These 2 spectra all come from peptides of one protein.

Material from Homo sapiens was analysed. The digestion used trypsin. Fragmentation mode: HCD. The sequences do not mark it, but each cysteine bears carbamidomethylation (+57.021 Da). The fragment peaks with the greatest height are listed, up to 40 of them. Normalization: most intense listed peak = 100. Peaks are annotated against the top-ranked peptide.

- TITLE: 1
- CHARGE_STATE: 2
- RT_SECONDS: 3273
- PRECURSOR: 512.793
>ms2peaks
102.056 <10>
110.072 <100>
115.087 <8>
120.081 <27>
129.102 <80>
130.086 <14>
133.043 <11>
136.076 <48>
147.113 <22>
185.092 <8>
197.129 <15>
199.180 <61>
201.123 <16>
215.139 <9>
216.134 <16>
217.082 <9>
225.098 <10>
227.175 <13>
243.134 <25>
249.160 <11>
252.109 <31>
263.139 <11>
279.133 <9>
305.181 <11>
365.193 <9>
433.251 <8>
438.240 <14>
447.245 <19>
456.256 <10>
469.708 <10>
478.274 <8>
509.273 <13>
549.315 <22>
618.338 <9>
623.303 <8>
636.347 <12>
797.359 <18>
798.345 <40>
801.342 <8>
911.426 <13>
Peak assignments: 252.109: b2 +HN, 365.193: b3 +L, 478.274: b4 +L, 549.315: b5 +A, 636.347: b6 +S, 447.245: b8^2 +KE, 243.134: y2-H2O, 618.338: b6-H2O, 438.240: b8-H2O^2, 102.056: immonium E, 110.072: immonium H
Sequences that fit:
1) HNLLASKEI, 0.99

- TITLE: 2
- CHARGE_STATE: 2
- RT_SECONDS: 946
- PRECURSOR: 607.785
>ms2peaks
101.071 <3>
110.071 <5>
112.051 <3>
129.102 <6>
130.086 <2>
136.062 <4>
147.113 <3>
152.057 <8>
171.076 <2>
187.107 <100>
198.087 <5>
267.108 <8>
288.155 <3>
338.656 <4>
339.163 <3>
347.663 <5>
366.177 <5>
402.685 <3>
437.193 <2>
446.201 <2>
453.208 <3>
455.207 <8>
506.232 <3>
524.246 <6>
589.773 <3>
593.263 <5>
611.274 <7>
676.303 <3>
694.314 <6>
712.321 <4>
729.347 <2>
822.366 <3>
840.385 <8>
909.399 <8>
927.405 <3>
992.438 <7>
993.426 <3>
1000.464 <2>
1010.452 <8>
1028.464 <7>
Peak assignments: 187.107: y2 +PA, 288.155: y3 +T, 267.108: b2 +HE, 366.177: b3 +V, 453.208: b4 +S, 524.246: b5 +A, 611.274: b6 +S, 712.321: b7 +T, 840.385: b8 +Q, 927.405: b9 +S, 1028.464: b10 +T, 506.232: b5-H2O, 593.263: b6-H2O, 694.314: b7-H2O, 347.663: b7-H2O^2, 822.366: b8-H2O, 909.399: b9-H2O, 455.207: b9-H2O^2, 1010.452: b10-H2O, 1000.464: a10, 101.071: immonium Q, 110.071: immonium H
Sequences that fit:
1) HEVSASTQSTPA, 0.99

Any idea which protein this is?
Spectrin beta chain, non-erythrocytic 1 (SPTBN1, Q01082).